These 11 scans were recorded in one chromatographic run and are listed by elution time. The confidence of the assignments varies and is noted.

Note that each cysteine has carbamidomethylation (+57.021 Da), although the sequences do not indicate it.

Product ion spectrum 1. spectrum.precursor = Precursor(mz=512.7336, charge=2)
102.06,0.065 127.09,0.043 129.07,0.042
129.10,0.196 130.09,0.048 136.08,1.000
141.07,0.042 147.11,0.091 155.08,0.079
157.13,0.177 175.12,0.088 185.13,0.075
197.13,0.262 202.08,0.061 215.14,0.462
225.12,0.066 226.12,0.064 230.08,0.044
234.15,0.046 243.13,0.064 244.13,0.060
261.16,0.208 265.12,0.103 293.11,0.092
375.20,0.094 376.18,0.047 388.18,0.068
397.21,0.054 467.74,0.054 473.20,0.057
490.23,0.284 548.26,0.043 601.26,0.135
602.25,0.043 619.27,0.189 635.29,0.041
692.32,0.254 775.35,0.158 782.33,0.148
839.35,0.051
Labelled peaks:
- y1 +K, 147.11
- y2 +N, 261.16
- y3 +N[+0.9840], 376.18
- y4 +N, 490.23
- y5 +E, 619.27
- y6 +Y, 782.33
- b2 +EL, 243.13
- y1-18, 129.10
- y1-17, 130.09
- y2-17, 244.13
- y4-17, 473.20
- y5-18, 601.26
- b2-18, 225.12
- a1, 102.06
- a2, 215.14
- internal NN[+0.9840]-28, 202.08
- internal NN[+0.9840], 230.08
- internal YE-28, 265.12
- internal YE, 293.11
- immonium Y, 136.08
Potential peptides: {"ELYENN[+0.9840]NK": "75%", "ELYEN[+0.9840]NNK": "25%"}
Source protein: Malonyl CoA-acyl carrier protein transacylase (fabD, D5RC76)

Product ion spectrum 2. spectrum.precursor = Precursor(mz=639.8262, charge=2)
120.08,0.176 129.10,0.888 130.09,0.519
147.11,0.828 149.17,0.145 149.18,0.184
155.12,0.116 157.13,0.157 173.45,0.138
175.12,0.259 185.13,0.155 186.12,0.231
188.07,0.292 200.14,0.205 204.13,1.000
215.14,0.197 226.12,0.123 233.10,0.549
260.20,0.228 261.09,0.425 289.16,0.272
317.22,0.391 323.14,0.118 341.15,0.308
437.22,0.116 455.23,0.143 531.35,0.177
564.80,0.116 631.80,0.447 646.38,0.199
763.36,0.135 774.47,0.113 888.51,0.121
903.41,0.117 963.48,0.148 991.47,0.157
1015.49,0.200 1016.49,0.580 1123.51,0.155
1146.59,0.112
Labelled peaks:
- y1 +K, 147.11
- y2 +G, 204.13
- y3 +L, 317.22
- y5 +TL, 531.35
- y6 +D, 646.38
- y7 +K, 774.47
- y8 +N, 888.51
- y10 +EE, 1146.59
- b2 +ME, 261.09
- y1-18, 129.10
- y1-17, 130.09
- y2-18, 186.12
- y10-18^2, 564.80
- a2, 233.10
- internal TL, 215.14
Potential peptides: {"MEENKDTLLGK selected as M+1": "99%"}
Monoisotopic mass: 1276.6333 Da
Source protein: FCD domain protein (HMPREF0397_1554, D5REB9)
Residues the ladder does not order: T7-L8

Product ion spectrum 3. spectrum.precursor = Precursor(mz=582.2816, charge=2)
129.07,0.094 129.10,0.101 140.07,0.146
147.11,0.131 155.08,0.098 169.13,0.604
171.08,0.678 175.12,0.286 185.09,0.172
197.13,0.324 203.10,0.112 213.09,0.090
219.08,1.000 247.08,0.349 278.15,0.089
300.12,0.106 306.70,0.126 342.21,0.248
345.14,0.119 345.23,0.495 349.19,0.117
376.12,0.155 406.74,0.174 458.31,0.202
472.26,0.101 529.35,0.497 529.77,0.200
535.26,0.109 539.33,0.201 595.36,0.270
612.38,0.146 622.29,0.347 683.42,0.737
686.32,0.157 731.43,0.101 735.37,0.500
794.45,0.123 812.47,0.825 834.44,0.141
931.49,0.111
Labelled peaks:
- y1 +K, 147.11
- y5, 686.32
- y1-18, 129.10
Potential peptides: {"KNFSNYFDK selected as M+1": "40%"}

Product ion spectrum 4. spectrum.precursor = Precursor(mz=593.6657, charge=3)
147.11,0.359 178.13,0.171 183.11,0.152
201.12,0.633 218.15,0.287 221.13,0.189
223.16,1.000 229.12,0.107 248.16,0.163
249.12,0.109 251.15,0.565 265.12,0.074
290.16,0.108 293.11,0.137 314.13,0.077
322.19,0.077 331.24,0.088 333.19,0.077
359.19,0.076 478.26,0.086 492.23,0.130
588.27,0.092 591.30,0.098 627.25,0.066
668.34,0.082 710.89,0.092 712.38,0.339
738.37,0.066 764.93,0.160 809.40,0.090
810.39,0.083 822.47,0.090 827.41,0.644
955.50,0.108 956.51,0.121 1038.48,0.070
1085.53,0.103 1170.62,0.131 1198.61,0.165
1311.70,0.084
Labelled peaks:
- y1 +K, 147.11
- y2 +A, 218.15
- y3 +L, 331.24
- y8, 822.47
- y15^2, 764.93
- b2 +HI, 251.15
- b13^2, 668.34
- y2-17, 201.12
- a2, 223.16
- internal TF-28, 221.13
- internal TF, 249.12
Potential peptides: {"HITFASGTK[+14.0157]YGTGLLAK": "35%"}

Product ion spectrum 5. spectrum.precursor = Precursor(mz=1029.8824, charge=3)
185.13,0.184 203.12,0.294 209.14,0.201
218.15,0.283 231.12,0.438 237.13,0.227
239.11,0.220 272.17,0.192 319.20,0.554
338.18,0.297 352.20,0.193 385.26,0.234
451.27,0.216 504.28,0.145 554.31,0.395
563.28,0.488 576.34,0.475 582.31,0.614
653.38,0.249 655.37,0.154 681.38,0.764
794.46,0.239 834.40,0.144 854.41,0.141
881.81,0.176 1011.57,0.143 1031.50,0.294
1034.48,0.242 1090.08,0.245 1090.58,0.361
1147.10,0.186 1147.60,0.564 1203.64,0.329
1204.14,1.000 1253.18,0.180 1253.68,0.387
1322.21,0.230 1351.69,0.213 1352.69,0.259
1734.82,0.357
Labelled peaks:
- y2 +AK, 218.15
- y3 +T, 319.20
- y6 +GSI, 576.34
- y22^2, 1090.08
- y23^2 +N[+0.9840], 1147.60
- y24^2 +I, 1204.14
- y25^2 +V, 1253.68
- y26^2 +H, 1322.21
- b2 +MV, 231.12
- b5 +LTH, 582.31
- b6 +V, 681.38
- b7 +I, 794.46
- a2, 203.12
- a5, 554.31
- a6, 653.38
- internal HV-28, 209.14
- internal HV, 237.13
- internal TH, 239.11
- internal THV, 338.18
- internal LTH, 352.20
- internal VLTH, 451.27
- y22^2+i, 1090.58
Potential peptides: {"MVLTHVIN[+0.9840]GETSIVTGKTVTSINDGSITAK": "65%", "MVLTHVINGETSIVTGKTVTSINDGSITAK selected as M+1": "10%"}

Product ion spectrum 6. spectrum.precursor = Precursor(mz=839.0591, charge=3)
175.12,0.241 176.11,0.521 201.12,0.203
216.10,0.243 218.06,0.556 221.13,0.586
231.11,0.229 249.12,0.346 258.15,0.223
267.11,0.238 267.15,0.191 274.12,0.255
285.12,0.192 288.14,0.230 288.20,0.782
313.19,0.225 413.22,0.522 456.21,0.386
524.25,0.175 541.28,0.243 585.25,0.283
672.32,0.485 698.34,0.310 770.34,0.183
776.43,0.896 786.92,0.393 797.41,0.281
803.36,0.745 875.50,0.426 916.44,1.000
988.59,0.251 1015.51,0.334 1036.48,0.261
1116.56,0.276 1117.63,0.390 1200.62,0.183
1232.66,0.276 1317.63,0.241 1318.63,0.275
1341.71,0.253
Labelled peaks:
- y3 +HEK, 413.22
- y4 +Q, 541.28
- y5 +M, 672.32
- y6 +M, 803.36
- y7 +I, 916.44
- y8 +V, 1015.51
- y9 +T, 1116.56
- y11 +SN, 1317.63
- b2 +FT, 249.12
- y2-18, 258.15
- y4-17, 524.25
- b2-18, 231.11
- b3-18, 288.14
- a2, 221.13
- y11+i, 1318.63
Potential peptides: {"FTGSGGAN[+0.9840]GIATYSNTVIMMQHEK": "70%"}

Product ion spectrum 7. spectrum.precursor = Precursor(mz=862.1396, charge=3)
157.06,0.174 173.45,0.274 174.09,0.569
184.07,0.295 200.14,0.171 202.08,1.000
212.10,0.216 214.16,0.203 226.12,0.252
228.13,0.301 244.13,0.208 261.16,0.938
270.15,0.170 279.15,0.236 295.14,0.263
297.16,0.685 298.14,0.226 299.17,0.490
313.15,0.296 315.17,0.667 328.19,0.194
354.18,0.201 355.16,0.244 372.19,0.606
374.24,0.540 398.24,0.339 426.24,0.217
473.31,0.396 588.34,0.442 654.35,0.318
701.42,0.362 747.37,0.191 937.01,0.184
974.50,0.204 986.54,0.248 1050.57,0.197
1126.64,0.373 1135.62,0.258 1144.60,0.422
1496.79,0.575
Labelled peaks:
- y2 +NK, 261.16
- y3 +I, 374.24
- y4 +V, 473.31
- y5 +D, 588.34
- y6 +I, 701.42
- y10, 1126.64
- y14, 1496.79
- y17^2 +YAK[+14.0157], 937.01
- y18^2 +V, 986.54
- y19^2 +Q, 1050.57
- y21^2 +GI, 1135.62
- b2 +NS, 202.08
- b3 +I, 315.17
- b4 +G, 372.19
- y2-17, 244.13
- b2-18, 184.07
- b3-18, 297.16
- b3-17, 298.14
- b4-18, 354.18
- b4-17, 355.16
- a2, 174.09
- internal QV-28, 200.14
- internal PN, 212.10
- internal AK[+14.0157], 214.16
- internal QV, 228.13
- internal PNT-18, 295.14
- internal GIQ, 299.17
- internal PNT, 313.15
- internal IDV, 328.19
- internal GIQV, 398.24
- internal AK[+14.0157]PD, 426.24
- internal PNTIID, 654.35
Potential peptides: {"NSIGIQVYAK[+14.0157]PDSAPNTIIDVINK": "85%"}
Monoisotopic mass: 2583.3908 Da
Source protein: Autotransporter beta-domain protein (HMPREF0397_1283, D5RDJ8)
Residues the ladder does not order: N1-S2, Y8-K10, P11-A14, P15-I18, N23-K24

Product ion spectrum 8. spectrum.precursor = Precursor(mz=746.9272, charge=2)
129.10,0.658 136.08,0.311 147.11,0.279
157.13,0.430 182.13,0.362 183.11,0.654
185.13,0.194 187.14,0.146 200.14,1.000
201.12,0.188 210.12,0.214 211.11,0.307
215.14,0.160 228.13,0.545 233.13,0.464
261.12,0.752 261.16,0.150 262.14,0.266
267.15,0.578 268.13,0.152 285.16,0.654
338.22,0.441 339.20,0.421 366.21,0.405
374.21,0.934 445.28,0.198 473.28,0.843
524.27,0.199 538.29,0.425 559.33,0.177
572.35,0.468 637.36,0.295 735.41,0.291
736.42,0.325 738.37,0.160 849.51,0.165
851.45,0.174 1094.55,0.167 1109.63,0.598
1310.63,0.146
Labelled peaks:
- y1 +K, 147.11
- y2 +N[+0.9840], 262.14
- y4 +YL, 538.29
- y5 +V, 637.36
- y6 +V, 736.42
- y7 +I, 849.51
- y9 +PY, 1109.63
- b2 +QV, 228.13
- b3 +G, 285.16
- y1-18, 129.10
- b2-18, 210.12
- b2-17, 211.11
- b3-18, 267.15
- b3-17, 268.13
- b4-18, 366.21
- a2, 200.14
- internal PY-28, 233.13
- internal PY, 261.12
- internal PYI, 374.21
- internal VPYI, 473.28
- internal PYIVV, 572.35
- internal PYIVVY, 735.41
- immonium Y, 136.08
Potential peptides: {"QVGVPYIVVYLN[+0.9840]K": "98%"}
Monoisotopic mass: 1491.8337 Da
Source protein: Elongation factor Tu (tuf, Q8R603)
Residues the ladder does not order: Q1-V2, P5-Y6, Y10-L11

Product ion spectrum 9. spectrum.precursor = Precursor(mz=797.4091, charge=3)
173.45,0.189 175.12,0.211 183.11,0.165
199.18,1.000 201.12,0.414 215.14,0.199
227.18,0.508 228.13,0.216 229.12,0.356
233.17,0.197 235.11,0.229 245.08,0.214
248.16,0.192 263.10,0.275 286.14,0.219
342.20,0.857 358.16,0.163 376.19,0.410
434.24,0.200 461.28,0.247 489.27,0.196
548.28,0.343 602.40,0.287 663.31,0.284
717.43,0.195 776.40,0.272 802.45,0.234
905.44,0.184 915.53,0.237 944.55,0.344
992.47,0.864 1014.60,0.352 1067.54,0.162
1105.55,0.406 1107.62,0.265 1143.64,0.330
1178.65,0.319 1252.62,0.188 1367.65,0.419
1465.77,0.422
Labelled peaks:
- y1 +R, 175.12
- y5, 602.40
- y6 +D, 717.43
- y8 +NL, 944.55
- y9 +Y, 1107.62
- y10 +A, 1178.65
- y13 +GTE, 1465.77
- b2 +ID, 229.12
- b3 +G, 286.14
- a2, 201.12
- internal LDL, 342.20
- internal DFI, 376.19
Potential peptides: {"IDGYTDFIGTEAYNLDLSVKR": "90%"}
Monoisotopic mass: 2389.1802 Da
Residues the ladder does not order: I1-D2, Y4-I8, G9-E11, N14-L15, L17-K20

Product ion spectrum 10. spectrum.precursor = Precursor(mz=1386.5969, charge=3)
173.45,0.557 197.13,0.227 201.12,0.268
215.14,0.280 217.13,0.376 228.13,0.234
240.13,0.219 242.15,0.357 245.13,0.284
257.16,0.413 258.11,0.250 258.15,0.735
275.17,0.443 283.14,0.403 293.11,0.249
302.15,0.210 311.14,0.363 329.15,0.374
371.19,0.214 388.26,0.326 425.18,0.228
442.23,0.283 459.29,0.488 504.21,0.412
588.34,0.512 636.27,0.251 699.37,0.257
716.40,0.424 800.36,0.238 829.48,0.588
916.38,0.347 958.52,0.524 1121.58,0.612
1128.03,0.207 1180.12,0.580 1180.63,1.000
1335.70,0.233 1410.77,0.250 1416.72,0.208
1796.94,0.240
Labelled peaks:
- y2 +QK, 275.17
- y3 +I, 388.26
- y4 +A, 459.29
- y5 +E, 588.34
- y6 +Q, 716.40
- y7 +L, 829.48
- y8 +E, 958.52
- y9 +Y, 1121.58
- b2 +YF, 311.14
- b6, 800.36
- y2-18, 257.16
- y2-17, 258.15
- y6-17, 699.37
- b5-17, 636.27
- a2, 283.14
- internal TL-18, 197.13
- internal TL, 215.14
- internal PF-28, 217.13
- internal LQ, 242.15
- internal PF, 245.13
- internal QE, 258.11
- internal YE, 293.11
- internal PFG, 302.15
- internal QEA, 329.15
- internal ELQ, 371.19
- internal NFY, 425.18
- internal LQEA, 442.23
- internal PFGSD, 504.21
Potential peptides: {"YFLDNFYYDCGDEEAPFGSDEGNDTLYELQEAIQK selected as M+2": "70%", "YFLDNFYYDCGDEEAPFGSDEGN[+0.9840]DTLYELQEAIQK selected as M+1": "15%"}
Source protein: WGR domain protein (HMPREF0397_0195, D5RAG0)

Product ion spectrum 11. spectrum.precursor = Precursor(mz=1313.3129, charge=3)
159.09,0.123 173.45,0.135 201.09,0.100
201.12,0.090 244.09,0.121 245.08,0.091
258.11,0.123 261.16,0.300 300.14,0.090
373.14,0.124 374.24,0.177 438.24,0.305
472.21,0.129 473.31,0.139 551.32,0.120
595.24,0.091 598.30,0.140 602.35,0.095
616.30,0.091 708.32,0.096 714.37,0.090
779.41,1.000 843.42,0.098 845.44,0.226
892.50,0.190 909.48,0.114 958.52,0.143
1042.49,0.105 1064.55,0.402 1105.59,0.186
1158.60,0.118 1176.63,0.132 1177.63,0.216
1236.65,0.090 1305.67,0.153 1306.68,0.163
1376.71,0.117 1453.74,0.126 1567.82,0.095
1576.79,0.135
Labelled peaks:
- y2 +NK, 261.16
- y3 +I, 374.24
- y4 +V, 473.31
- y5 +E, 602.35
- y7 +NE, 845.44
- y8 +I, 958.52
- y9 +F, 1105.59
- y10 +A, 1176.63
- y11 +E, 1305.67
- y12 +A, 1376.71
- y14 +AE, 1576.79
- b2 +QE, 258.11
- y6-17, 714.37
- b19-17^2, 1042.49
- internal NEE, 373.14
- internal NEEV, 472.21
- y10+i, 1177.63
- y11+i, 1306.68
Potential peptides: {"QELDGSIVKEDILDEETGEFIAEAEAFINEEVINK selected as M+1": "90%"}
Monoisotopic mass: 3935.9052 Da
Source protein: DNA-directed RNA polymerase subunit beta (rpoB, Q8RHI6)
Residues the ladder does not order: Q1-E2, L3-I21, A22-E23, N29-E30, N34-K35

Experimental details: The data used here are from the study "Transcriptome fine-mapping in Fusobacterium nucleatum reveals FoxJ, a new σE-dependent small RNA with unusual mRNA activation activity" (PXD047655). Species sampled: Fusobacterium nucleatum subsp. nucleatum ATCC 23726. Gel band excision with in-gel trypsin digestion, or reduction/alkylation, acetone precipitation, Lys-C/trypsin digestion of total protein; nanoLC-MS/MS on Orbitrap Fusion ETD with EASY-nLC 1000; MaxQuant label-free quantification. Protease: trypsin. Data were collected with HCD fragmentation on Orbitrap Fusion.